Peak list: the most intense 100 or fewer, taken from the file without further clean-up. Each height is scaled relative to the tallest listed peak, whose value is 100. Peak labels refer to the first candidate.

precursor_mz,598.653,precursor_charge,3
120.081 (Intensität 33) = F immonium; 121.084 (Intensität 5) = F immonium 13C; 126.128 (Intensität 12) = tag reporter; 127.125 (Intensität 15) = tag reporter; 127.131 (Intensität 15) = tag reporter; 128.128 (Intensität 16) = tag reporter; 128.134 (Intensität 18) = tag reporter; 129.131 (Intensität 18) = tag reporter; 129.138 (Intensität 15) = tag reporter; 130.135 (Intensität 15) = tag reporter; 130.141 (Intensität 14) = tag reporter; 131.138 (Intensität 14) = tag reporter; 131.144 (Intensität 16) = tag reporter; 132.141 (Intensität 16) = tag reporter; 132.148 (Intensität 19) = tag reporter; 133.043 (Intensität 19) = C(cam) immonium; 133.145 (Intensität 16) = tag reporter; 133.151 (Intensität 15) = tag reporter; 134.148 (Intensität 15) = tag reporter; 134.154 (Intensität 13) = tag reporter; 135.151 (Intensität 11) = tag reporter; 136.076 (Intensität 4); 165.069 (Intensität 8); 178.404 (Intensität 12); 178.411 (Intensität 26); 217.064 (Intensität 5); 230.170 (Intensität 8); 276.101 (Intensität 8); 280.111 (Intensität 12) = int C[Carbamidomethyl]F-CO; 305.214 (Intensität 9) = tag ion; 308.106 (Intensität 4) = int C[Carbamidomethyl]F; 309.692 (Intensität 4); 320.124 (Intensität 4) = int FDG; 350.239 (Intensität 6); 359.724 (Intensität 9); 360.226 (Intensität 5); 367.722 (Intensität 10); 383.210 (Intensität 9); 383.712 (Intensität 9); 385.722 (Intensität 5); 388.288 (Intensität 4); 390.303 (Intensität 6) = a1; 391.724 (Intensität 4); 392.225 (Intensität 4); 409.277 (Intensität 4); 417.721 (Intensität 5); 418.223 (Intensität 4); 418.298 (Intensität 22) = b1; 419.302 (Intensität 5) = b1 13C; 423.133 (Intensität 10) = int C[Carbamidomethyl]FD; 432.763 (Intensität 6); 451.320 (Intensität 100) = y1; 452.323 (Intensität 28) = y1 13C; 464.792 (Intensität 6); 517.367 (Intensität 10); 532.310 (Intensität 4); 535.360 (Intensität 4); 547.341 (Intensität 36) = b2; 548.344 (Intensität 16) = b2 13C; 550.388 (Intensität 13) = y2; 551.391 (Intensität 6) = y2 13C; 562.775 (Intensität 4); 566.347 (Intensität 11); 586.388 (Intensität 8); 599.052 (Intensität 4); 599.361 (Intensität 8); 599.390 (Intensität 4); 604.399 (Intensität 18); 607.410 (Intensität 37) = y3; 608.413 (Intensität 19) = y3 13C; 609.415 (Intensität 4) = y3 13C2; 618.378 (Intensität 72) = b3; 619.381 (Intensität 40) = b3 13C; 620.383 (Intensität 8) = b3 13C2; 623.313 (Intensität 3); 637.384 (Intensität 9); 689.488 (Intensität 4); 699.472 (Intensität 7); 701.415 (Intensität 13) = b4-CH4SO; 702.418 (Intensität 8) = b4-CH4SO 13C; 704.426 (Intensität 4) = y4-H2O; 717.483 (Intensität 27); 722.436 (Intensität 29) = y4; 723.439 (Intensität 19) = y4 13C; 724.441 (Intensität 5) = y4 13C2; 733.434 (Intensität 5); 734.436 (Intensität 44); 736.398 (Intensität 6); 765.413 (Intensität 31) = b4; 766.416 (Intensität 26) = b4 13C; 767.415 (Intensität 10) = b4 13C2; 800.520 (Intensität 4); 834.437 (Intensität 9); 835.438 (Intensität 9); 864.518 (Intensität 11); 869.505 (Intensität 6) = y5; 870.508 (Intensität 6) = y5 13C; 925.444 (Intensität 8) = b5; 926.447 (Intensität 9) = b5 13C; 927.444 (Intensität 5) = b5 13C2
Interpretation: [TMTpro]-LEAM[Oxidation]C[Carbamidomethyl]FDGVK[TMTpro], probability 99%
Formula: C66[13C]14H130N14[15N]4O23S2
Share of listed intensity explained: 72%
Cleavages seen: 9 of 9
Protein match: Eukaryotic translation initiation factor 1A, X-chromosomal (EIF1AX, P47813)
Position in protein: 47-56
Taxon: Homo sapiens
Neutral mass: 1792.937 Da
Order taken from the database: none

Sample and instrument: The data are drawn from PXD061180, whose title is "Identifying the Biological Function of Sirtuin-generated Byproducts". The sample was taken from Homo sapiens. Digest: trypsin. Acquisition details: instrument Orbitrap Fusion Lumos, fragmentation HCD.